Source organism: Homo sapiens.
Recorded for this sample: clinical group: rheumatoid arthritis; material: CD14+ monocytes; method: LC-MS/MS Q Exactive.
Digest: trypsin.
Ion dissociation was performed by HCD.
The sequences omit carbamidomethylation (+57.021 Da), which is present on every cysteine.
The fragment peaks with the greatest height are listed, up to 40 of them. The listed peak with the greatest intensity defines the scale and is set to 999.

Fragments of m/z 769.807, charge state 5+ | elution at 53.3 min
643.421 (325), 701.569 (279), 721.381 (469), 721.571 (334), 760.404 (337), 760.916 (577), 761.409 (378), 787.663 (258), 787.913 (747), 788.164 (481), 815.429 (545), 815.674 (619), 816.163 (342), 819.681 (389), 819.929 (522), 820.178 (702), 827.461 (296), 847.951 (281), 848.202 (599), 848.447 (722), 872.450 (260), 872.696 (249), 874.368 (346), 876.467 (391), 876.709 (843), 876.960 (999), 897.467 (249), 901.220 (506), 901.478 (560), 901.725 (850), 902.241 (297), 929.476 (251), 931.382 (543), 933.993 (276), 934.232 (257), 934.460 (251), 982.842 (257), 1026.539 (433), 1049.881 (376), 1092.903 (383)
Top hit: LEVNLQAMKAQFERDLQGRDEQSEEKKKQLVR picked at isotope +1
Reliability: 45%
Lower-ranked matches: none in contention
Peak identities:
  1049.88 y26 3+
  643.42 y5